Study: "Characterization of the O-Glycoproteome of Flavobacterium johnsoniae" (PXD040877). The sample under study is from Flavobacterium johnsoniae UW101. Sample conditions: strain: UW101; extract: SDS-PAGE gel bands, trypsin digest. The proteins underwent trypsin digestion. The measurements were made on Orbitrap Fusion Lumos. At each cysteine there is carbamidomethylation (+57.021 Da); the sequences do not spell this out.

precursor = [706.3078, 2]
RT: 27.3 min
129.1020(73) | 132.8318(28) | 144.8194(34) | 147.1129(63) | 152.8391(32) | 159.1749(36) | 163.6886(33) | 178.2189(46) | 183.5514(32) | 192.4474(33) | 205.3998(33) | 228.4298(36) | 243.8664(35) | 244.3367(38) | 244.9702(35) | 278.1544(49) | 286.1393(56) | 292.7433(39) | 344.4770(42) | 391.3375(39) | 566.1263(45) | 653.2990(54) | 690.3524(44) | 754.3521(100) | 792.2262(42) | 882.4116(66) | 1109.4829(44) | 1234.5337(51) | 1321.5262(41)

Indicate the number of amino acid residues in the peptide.
12 amino acid residues.

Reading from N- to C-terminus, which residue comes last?
It is lysine (K).

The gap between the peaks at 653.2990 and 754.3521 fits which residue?
The interval measures 101.0531 and matches threonine (T), residue mass 101.0477.

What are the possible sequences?
LGDDEQTDLM[Oxidation]MK (fairly confident); alternatively LGDDEQTDLMM[Oxidation]K (doubtful)
The site of the modification is ambiguous.

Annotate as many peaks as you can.
129.1020 is y1-18 | 147.1129 is y1 | 278.1544 is y2 | 286.1393 is b3 | 653.2990 is y5 | 690.3524 is y6-64 | 754.3521 is y6 | 882.4116 is y7 | 1234.5337 is y11-64

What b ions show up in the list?
b3.